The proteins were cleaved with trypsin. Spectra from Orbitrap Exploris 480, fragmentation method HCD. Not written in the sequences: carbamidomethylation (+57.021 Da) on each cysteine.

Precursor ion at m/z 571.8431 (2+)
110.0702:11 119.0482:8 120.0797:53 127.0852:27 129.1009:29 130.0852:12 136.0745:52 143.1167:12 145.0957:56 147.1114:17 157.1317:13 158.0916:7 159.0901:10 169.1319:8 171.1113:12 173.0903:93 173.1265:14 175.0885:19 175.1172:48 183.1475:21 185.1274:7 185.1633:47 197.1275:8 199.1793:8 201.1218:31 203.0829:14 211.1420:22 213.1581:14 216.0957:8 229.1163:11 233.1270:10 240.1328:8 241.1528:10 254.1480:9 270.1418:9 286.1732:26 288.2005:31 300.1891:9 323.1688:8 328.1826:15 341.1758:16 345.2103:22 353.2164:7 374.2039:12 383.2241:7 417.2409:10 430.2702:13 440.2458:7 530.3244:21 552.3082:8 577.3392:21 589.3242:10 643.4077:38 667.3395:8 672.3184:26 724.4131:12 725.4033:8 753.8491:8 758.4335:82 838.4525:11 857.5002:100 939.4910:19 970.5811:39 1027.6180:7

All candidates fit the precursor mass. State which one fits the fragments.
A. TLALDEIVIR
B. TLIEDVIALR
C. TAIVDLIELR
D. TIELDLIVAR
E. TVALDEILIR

TAIVDLIELR (C). Counting the matched b and y ions gives 4 for A, 2 for B, 10 for C, 1 for D and 5 for E.

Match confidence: high
Peak labels: 145.0957 = a2; 157.1317 = int(AI-CO); 158.0916 = y1-NH3; 173.0903 = b2; 175.1172 = y1; 185.1274 = int(AI); 185.1633 = int(IV-CO); 201.1218 = int(DL-CO); 213.1581 = int(IV); 229.1163 = int(DL); 286.1732 = b3; 288.2005 = y2; 328.1826 = int(IVD); 417.2409 = y3; 530.3244 = y4; 643.4077 = y5; 758.4335 = y6; 857.5002 = y7; 970.5811 = y8